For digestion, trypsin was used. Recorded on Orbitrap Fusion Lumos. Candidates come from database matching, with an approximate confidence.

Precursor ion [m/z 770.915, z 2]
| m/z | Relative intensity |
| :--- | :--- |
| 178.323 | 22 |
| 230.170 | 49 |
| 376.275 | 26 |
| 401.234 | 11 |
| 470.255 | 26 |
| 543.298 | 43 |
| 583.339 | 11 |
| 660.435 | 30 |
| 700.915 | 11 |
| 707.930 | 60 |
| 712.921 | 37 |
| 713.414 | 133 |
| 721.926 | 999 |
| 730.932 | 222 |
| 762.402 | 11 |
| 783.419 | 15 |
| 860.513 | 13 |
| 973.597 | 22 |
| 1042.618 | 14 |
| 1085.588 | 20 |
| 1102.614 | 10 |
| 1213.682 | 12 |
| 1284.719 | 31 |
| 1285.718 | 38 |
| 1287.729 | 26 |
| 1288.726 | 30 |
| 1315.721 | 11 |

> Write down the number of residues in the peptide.
Its length is 9 residues.

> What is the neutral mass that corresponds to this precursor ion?
1539.815 Da [(m/z − 1.00728) × 2].

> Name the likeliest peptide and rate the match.
(+229.16)-GNS(+79.97)LAEQRK(+229.16) (confidence 99%)

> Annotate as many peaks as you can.
376.28 = y_1, 660.44 = y_3, 860.51 = y_5, 973.60 = y_6, 401.23 = b_2, 1042.62 = y_7-H3PO4, 470.26 = b_3-H3PO4, 583.34 = b_4-H3PO4, 783.42 = b_6-H3PO4, 721.93 = precursor-H3PO4²⁺, 762.40 = precursor-NH3²⁺, 230.17 = cleaved tag

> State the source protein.
TOM1-like protein 2 (Tom1l2, Q5SRX1), residues 392 to 400.